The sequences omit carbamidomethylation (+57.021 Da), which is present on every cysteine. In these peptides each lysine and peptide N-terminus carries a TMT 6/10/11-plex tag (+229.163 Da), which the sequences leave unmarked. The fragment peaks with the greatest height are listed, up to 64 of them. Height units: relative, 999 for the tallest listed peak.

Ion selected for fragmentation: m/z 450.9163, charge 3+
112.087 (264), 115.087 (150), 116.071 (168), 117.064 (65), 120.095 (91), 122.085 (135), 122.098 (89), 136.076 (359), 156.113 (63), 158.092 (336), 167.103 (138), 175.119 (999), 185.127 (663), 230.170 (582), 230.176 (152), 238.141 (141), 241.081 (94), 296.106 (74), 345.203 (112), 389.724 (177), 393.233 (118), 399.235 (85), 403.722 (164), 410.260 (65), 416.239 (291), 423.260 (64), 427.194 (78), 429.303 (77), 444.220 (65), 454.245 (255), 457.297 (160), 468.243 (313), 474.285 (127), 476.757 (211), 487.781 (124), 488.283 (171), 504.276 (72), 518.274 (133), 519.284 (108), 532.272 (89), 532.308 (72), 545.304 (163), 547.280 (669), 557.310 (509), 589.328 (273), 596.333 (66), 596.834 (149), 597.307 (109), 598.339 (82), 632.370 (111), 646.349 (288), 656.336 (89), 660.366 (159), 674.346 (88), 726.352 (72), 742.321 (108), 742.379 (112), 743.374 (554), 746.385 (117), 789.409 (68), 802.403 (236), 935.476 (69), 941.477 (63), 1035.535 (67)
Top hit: YRGAEEQLR
Assignment confidence: high
Modified residues: only the fixed ones; Chemical formula: C55[13C]4H96N17[15N]O18; Calculated mass: 1349.7255 Da; Error: +1.2 ppm; Explained intensity: 39%; Bonds covered: 7 of 8; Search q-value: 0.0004; Observed mass: 1349.727 Da; Order taken from the database: G3-A4
Peak identities: 175.119 is y_1, 545.304 is y_4, 674.346 is y_5, 802.403 is y_7, 393.233 is b_1, 403.722 is b_5(2+), 935.476 is b_6, 468.243 is b_6(2+), 532.272 is b_7(2+), 158.092 is y_1-17, 399.235 is y_3-17, 656.336 is y_5-18, 941.477 is y_8-17, 532.308 is b_2-17, 589.328 is b_3-17, 660.366 is b_4-17, 789.409 is b_5-17, 112.087 is R-17 immonium, 136.076 is Y immonium, 230.170 is whole tag

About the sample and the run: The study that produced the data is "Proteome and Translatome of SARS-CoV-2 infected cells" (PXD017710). The sample was obtained from Homo sapiens. Recorded for this sample: run type: fraction series; material: cells; fraction: 2. Digestion enzyme: trypsin. Instrument and fragmentation method: Q Exactive HF, HCD.